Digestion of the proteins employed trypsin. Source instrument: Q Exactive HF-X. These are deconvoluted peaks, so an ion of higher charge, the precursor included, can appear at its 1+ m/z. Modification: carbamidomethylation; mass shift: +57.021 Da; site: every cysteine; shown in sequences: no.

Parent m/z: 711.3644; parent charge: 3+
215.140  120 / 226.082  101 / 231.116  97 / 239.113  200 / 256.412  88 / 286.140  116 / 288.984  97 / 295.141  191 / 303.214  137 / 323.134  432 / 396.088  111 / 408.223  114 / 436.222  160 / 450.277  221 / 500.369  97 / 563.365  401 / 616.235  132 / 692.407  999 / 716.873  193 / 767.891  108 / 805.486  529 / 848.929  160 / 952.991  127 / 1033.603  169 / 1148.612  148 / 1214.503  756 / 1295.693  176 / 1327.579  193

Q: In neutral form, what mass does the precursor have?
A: 2131.071 Da, i.e. (m/z − 1.00728) × 3.

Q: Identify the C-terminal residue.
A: Residue: arginine (R).

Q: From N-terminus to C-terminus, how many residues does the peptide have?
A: Its length is 17 residues.

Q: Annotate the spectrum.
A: y2 +KR (303.21) | y3 +F (450.28) | y4 +I (563.37) | y5 +E (692.41) | y6 +I (805.49) | y8 +DI (1033.60) | y9 +D (1148.61) | y10 +F (1295.69) | y11++ +H (716.87) | y13++ +YT (848.93) | b2 +[Gln->pyro-Glu]-QN (226.08) | b3 +P (323.13) | b4 +L (436.22) | b10 (1214.50) | b11 +I (1327.58) | a3 (295.14) | a4 (408.22) | internal-TH (239.11)

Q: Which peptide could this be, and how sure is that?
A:
#1 [Gln->pyro-Glu]-QNPLYTHFDDIIEIFKR: firm, 99%

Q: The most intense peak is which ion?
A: m/z 692.407 is due to y5, that is, the last 5 residues (EIFKR), charge 1+.

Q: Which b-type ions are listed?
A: b2, b3, b4, b10 and b11.

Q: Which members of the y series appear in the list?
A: y2, y3, y4, y5, y6, y8, y9, y10, y11 and y13.